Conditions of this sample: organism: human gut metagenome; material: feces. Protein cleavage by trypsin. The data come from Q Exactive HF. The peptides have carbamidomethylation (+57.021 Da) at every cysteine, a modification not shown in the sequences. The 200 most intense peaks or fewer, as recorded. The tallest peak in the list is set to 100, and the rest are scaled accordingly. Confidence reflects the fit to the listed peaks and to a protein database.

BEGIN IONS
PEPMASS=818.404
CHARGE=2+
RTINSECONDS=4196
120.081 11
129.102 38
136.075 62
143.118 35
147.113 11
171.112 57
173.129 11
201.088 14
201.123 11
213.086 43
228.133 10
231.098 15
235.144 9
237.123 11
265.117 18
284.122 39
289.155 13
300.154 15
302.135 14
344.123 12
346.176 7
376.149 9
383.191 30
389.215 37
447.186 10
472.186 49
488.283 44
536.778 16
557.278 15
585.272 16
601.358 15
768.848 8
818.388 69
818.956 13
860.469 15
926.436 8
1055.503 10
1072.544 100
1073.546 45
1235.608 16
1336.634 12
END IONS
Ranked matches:
1. VAETYPDMQIVGNAK - 99%
Modified residues: none | Chemical formula: C71H114N18O24S | Monoisotopic mass: 1634.7974 Da | Bonds covered: 9 of 14 | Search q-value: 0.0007 | Neutral mass: 1634.793 Da
Peaks accounted for: y10 = 1072.544, imm. Y = 136.075, b2 = 171.112, internal-PDMQ = 472.186, y10 13C = 1073.546, y5 = 488.283, internal-PD = 213.086, internal-AET-H2O = 284.122, y1-H2O = 129.102, y4 = 389.215, a2 = 143.118, b4-H2O = 383.191, internal-TY = 265.117, y10^2 = 536.778, y11 = 1235.608, internal-PDMQI = 585.272, b3 = 300.154, y8 = 860.469, y6 = 601.358, internal-ET = 231.098, internal-AE = 201.088, internal-AET = 302.135, y2-NH3 = 201.123, y1 = 147.113, internal-TY-CO = 237.123, y10-NH3 = 1055.503, internal-YPD = 376.149